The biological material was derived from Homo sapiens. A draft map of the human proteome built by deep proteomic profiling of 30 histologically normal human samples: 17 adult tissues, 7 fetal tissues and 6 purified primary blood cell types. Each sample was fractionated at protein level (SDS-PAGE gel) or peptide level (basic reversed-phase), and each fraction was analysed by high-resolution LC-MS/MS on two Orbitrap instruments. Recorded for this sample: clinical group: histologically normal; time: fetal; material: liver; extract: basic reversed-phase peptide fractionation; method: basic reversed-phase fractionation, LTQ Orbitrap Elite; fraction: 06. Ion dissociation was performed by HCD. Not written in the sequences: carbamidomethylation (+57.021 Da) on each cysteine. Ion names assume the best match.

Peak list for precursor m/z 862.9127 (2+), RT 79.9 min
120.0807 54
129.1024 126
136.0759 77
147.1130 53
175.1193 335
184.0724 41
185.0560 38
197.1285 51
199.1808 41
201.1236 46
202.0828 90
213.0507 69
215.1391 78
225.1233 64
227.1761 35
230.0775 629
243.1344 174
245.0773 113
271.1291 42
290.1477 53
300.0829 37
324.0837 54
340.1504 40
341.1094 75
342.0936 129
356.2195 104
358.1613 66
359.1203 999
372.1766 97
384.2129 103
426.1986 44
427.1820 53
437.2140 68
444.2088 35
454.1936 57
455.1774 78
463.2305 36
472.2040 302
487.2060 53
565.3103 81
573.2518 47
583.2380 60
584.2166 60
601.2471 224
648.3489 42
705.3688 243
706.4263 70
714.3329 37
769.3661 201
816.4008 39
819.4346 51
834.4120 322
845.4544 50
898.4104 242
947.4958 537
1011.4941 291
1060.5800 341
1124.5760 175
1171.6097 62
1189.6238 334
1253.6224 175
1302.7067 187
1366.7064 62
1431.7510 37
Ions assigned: 175.1193 y1, 290.1477 y2, 437.2140 y3, 565.3103 y4, 769.3661 y6, 898.4104 y7, 1011.4941 y8, 1124.5760 y9, 1253.6224 y10, 1366.7064 y11, 230.0775 b2, 359.1203 b3, 472.2040 b4, 601.2471 b5, 714.3329 b6, 648.3489 y5-CH4SO, 705.3688 y6-CH4SO, 834.4120 y7-CH4SO, 947.4958 y8-CH4SO, 1060.5800 y9-CH4SO, 1189.6238 y10-CH4SO, 1302.7067 y11-CH4SO, 1431.7510 y12-CH4SO, 213.0507 b2-NH3, 341.1094 b3-H2O, 342.0936 b3-NH3, 454.1936 b4-H2O, 455.1774 b4-NH3, 583.2380 b5-H2O, 584.2166 b5-NH3, 202.0828 a2, 444.2088 a4, 573.2518 a5, 199.1808 int(II-CO), 215.1391 int(EL-CO), 225.1233 int(EL-H2O), 227.1761 int(II), 243.1344 int(EL), 245.0773 int(DE), 340.1504 int(DEL-H2O), 356.2195 int(LEI), 358.1613 int(DEL), 372.1766 int(ELE), 487.2060 int(DELE), 120.0807 F immonium
Leading candidate: NDELEIIEGM[Oxidation]KFDR (prob. 0.99)
Formula: C73H117N19O27S | Calculated mass: 1723.8087 Da | Taxon: Homo sapiens | Precursor neutral mass: 1723.811 Da | Order taken from the database: N1-D2, G9-M10